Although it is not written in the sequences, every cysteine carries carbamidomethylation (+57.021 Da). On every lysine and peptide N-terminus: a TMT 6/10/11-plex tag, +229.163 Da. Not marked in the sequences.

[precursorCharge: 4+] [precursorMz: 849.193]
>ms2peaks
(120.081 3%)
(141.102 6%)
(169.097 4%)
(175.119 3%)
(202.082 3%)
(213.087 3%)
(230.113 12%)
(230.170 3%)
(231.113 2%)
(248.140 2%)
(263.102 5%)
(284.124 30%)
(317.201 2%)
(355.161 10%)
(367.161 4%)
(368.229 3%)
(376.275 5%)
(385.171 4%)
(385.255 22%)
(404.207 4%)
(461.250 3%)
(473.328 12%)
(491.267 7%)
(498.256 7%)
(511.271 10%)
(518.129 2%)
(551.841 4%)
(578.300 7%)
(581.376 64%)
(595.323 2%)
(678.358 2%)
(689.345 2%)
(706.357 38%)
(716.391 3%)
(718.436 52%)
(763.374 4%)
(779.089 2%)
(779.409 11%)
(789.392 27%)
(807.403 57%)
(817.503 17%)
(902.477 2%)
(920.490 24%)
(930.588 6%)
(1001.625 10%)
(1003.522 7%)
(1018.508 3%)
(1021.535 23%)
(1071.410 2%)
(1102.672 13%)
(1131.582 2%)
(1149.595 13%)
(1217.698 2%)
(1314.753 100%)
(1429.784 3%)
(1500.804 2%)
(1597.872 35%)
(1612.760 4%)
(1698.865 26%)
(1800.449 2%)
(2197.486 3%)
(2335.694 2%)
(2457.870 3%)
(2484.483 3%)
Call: SSSSQTLTQFDSNIAPADPDTAIVHPVPIR
Certainty: very high
Modified residues: only the fixed ones
Calculated monoisotopic mass: 3392.7415 Da
Explained intensity: 87%
Backbone bonds with an ion: 22 of 29
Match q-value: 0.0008
Taxon: Homo sapiens
Neutral mass: 3392.743 Da
Order not shown by the fragments: F10-N13, I14-A15, P26-V27, P28-I29
Fragment matches: 120.08 [imm. F] | 141.10 [internal AP-28] | 169.10 [internal AP] | 175.12 [y1] | 202.08 [internal SN] | 213.09 [internal DP] | 230.11 [internal QT] | 230.17 [cleaved tag] | 263.10 [internal FD] | 284.12 [internal PAD] | 317.20 [b1] | 355.16 [internal APAD] | 368.23 [y10(3+)] | 385.17 [internal PDTA] | 385.26 [y3] | 491.27 [b3] | 498.26 [internal PDTAI] | 551.84 [y10(2+)] | 578.30 [b4] | 581.38 [y5] | 678.36 [a5] | 706.36 [b5] | 718.44 [y6] | 779.41 [a6] | 789.39 [b6-18] | 807.40 [b6] | 817.50 [y7] | 902.48 [b7-18] | 920.49 [b7] | 930.59 [y8] | 1001.63 [y9] | 1003.52 [b8-18] | 1021.54 [b8] | 1102.67 [y10] | 1131.58 [b9-18] | 1149.60 [b9] | 1217.70 [y11] | 1314.75 [y12] | 1429.78 [y13] | 1500.80 [y14] | 1597.87 [y15] | 1612.76 [b13]

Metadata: The origin of the sample is Homo sapiens. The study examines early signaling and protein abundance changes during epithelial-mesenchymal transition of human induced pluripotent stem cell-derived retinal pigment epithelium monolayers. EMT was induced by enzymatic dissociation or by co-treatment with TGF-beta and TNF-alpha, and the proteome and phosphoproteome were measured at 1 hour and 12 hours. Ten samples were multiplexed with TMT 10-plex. The peptides result from digestion with trypsin. Which instrument? Q Exactive. Where isotope peaks gave a fragment's charge, it was converted to its singly charged m/z.